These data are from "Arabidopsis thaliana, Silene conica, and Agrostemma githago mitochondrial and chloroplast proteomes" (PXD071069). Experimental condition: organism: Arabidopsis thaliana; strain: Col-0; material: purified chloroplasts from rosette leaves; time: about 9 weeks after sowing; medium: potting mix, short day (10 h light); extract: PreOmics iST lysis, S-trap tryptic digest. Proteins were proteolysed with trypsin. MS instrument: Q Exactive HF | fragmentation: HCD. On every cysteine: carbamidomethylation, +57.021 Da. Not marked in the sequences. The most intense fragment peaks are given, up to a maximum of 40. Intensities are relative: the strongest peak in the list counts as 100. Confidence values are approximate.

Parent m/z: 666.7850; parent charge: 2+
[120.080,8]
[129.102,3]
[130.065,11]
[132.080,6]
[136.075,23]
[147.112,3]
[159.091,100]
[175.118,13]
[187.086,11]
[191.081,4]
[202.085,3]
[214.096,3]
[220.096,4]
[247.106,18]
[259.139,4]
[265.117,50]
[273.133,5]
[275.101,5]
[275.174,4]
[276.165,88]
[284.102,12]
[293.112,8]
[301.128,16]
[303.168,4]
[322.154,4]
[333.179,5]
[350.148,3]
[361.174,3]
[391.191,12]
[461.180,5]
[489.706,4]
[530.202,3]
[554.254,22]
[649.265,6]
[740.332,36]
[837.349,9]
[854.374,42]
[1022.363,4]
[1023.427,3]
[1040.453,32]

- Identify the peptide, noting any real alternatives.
  EYWNWYDTR
Chance of being right: 0.99

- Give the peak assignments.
  Imm-W 159.091; y(2) 276.165; a(2) 265.117; y(6) 854.374; y(5) 740.332; y(7) 1040.453; Imm-Y 136.075; y(4) 554.254; int WN 301.128; y(1) 175.118; y(3) 391.191; y(6)-NH3 837.349; b(2) 293.112; b(2)-H2O 275.101; int WN-CO 273.133; b(3)-H2O 461.180; int YW-CO 322.154; y(2)-NH3 259.139; int YW 350.148; y(7)-NH3 1023.427

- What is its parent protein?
  Magnesium-chelatase subunit ChlH, chloroplastic (CHLH, Q9FNB0, Arabidopsis thaliana), residues 301 to 309 (other genes whose proteins hold it: 1).

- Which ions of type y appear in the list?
  y1, y2, y3, y4, y5, y6 and y7.